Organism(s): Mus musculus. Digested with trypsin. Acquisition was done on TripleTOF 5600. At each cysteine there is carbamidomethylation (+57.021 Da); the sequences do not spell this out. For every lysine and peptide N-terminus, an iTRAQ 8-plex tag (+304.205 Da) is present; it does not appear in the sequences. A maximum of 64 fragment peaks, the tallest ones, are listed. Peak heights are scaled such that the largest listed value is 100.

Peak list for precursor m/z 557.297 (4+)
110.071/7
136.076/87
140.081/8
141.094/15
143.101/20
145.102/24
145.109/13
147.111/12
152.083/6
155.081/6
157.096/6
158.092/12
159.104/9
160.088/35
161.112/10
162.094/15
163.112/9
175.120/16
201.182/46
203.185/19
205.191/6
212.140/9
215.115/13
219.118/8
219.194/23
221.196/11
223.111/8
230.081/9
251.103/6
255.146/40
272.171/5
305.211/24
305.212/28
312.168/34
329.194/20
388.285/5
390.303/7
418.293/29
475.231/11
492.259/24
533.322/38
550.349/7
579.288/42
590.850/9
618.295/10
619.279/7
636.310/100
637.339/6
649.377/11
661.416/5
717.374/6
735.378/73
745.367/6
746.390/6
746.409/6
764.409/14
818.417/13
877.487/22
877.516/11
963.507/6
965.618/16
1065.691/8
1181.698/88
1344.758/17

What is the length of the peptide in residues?
Peptide length = 14 residues.

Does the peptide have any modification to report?
Yes (oxidation on M7).

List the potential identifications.
IDKTDYM[Oxidation]VGSYGPR [0.99]

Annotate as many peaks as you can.
m/z 136.076: imm Y
m/z 155.081: int. GP
m/z 157.096: int. VG
m/z 158.092: y(1)-NH3
m/z 175.120: y(1)
m/z 251.103: int. SY
m/z 255.146: y(2)-NH3
m/z 272.171: y(2)
m/z 305.212: tag ion
m/z 312.168: y(3)-NH3
m/z 329.194: y(3)
m/z 390.303: a(1)
m/z 418.293: b(1)
m/z 475.231: y(4)-NH3
m/z 492.259: y(4)
m/z 533.322: b(2)
m/z 579.288: y(5)
m/z 618.295: y(6)-H2O
m/z 619.279: y(6)-NH3
m/z 636.310: y(6)
m/z 649.377: int. DKT
m/z 717.374: y(7)-H2O
m/z 735.378: y(7)
m/z 746.409: b(7)++
m/z 764.409: int. DKTD
m/z 818.417: y(8)-CH4SO
m/z 965.618: b(3)
m/z 1181.698: b(5)
m/z 1344.758: b(6)

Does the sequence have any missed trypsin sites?
Yes, 1: after K3.